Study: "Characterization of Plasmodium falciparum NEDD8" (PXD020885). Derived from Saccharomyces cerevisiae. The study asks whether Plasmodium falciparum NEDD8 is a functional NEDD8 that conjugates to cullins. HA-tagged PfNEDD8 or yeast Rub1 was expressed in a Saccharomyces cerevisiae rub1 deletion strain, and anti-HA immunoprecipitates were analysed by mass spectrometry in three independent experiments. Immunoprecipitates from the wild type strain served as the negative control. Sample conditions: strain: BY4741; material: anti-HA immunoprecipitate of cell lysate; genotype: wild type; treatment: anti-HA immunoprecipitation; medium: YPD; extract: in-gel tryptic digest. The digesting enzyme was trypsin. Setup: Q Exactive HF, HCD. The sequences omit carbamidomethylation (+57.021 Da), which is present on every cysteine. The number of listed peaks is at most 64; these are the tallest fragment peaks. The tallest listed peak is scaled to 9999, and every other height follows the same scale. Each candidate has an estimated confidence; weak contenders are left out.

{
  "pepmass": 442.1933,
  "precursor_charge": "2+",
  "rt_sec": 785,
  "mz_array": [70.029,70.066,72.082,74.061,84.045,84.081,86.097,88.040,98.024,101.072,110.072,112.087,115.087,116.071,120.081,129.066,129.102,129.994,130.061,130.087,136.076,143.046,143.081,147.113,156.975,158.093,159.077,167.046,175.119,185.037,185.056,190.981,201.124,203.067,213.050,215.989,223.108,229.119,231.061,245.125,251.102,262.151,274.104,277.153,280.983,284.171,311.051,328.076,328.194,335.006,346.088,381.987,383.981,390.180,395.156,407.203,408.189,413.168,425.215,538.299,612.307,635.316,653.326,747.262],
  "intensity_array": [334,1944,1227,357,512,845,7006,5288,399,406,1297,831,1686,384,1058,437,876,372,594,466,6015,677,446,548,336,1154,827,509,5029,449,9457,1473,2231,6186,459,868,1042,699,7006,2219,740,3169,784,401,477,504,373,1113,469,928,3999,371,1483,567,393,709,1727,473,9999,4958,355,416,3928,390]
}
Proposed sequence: DDDIYSR (high, 99%)
PTMs: none; Theoretical neutral mass: 882.3719 Da; Matched intensity: 68%; Backbone bonds with an ion: 5 of 6; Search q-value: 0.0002
Annotation:
86.097  Imm-L/I
88.040  a1
112.087  Imm-R-17
136.076  Imm-Y
158.093  y1-17
175.119  y1
201.124  int DI-28
203.067  a2
213.050  b2-18
223.108  int YS-28
229.119  int DI
231.061  b2
245.125  y2-17
251.102  int YS
262.151  y2
277.153  int IY
328.076  b3-18
346.088  b3
407.203  y3-18
408.189  y3-17
425.215  y3
538.299  y4
635.316  y5-18
653.326  y5